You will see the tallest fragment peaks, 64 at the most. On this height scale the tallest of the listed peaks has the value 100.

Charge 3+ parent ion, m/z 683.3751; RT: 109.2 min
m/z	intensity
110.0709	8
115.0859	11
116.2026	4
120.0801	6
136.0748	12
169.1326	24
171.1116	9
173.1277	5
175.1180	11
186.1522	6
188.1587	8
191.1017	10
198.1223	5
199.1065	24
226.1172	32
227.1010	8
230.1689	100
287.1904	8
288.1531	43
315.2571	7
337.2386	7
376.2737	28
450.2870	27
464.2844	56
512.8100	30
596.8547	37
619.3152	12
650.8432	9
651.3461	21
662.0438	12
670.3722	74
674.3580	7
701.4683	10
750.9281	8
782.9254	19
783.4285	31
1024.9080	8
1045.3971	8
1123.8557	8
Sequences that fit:
* [TMT6plex]-GGK[TMT6plex]PEPPAM[Oxidation]PQPVPTA (99%)
Calculated monoisotopic mass: 2047.1178 Da; Share of listed intensity explained: 57%; Bonds covered: 9 of 15; Observed mass: 2047.103 Da; Order not shown by the fragments: G2-K3, P4-E5, P7-A8, P10-Q11, P12-V13, T15-A16
Assigned peaks: y2 +TA = 191.1017 | y3 +P = 288.1531 | b1 +[TMT6plex]-G = 287.1904 | b3 +GK[TMT6plex] = 701.4683 | b5(2+) +PE = 464.2844 | b6(2+) +P = 512.8100 | b8(2+) +PA = 596.8547 | b9(2+) +M[Oxidation] = 670.3722 | b11(2+) +PQ = 782.9254 | precursor-64(3+) = 662.0438 | intact tag = 230.1689 | b11(2+)+i = 783.4285

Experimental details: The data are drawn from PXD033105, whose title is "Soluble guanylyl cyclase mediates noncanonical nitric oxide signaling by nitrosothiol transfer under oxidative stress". The study's record names Mus musculus and Rattus norvegicus. The peptides come from proteins digested with trypsin. The mass spectrometer used for acquisition was Q Exactive HF.